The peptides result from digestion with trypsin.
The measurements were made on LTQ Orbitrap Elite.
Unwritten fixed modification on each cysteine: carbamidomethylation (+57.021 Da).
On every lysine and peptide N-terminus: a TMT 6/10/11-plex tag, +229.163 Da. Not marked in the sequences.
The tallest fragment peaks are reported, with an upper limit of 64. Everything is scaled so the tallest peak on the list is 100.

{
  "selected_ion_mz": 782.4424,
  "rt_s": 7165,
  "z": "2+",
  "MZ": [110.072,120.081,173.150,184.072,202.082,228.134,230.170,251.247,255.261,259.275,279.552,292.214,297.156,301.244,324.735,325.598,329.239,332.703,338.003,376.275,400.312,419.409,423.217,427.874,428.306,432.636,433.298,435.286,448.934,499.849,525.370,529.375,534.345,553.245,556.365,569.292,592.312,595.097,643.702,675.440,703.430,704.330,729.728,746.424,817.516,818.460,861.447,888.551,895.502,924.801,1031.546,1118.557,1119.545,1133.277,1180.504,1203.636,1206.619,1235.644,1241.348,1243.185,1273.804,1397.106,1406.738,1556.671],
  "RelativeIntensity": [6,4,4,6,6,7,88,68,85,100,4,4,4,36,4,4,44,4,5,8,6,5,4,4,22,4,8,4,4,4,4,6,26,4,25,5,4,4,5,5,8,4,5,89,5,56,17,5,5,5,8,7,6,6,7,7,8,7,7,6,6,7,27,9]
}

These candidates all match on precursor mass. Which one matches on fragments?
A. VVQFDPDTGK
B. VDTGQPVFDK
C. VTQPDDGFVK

A - VVQFDPDTGK.

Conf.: 0.99
Fragment annotation: 376.275 [y1] | 433.298 [y2] | 534.345 [y3] | 746.424 [y5] | 861.447 [y6] | 1235.644 [y9] | 329.239 [b1] | 428.306 [b2] | 556.365 [b3] | 703.430 [b4] | 818.460 [b5] | 1118.557 [y8-H2O] | 1119.545 [y8-NH3] | 301.244 [a1] | 400.312 [a2] | 675.440 [a4] | 120.081 [Imm-F] | 230.170 [cleaved tag]